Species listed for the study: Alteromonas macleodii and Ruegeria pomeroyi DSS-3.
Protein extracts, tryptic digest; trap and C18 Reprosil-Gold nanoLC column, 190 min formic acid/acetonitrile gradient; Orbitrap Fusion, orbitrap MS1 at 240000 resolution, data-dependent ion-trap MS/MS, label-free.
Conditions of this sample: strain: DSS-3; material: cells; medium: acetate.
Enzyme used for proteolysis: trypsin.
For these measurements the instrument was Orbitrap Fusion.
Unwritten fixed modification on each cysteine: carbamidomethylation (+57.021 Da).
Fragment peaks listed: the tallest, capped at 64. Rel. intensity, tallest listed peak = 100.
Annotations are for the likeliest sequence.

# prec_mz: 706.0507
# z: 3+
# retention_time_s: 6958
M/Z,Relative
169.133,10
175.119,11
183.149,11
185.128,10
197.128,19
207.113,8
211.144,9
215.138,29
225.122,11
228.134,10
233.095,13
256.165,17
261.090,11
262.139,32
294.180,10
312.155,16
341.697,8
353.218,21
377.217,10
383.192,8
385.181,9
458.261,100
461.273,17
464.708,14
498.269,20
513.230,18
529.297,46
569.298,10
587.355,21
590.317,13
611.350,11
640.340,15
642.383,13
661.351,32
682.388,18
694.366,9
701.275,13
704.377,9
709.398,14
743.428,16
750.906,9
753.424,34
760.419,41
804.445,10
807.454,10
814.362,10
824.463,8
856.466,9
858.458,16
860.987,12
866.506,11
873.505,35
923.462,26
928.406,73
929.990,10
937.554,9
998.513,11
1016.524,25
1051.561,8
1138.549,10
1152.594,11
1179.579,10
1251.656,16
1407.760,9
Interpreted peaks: 262.14 y2 +DK; 458.26 y4 +PV; 529.30 y5 +A; 642.38 y6 +I; 743.43 y7 +T; 858.46 y8 +D; 1016.52 y10 +GT; 1179.58 y11 +Y; 228.13 b3 +IGG; 498.27 b6 +AQA; 611.35 b7 +I; 682.39 b8 +A; 753.42 b9 +A; 866.51 b10 +L; 937.55 b11 +A; 998.51 y10-18; 256.17 int. AIA; 312.16 int. PVD; 383.19 int. APVD
Sequences that fit:
- IGGAQAIAALAYGTDTIAPVDK (strong, 90%)
Modified residues: none; Formula: C94H154N24O31; Calculated monoisotopic mass: 2115.1212 Da; Error: +4.3 ppm; Explained intensity: 38%; Cleavages seen: 14 of 21; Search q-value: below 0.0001; Protein match: Histidinol dehydrogenase (hisD, Q5LL27); Species: Ruegeria pomeroyi; Precursor neutral mass: 2115.130 Da; Stretches of unproven order: I1-G3, A4-A6, G13-T14, P19-V20, D21-K22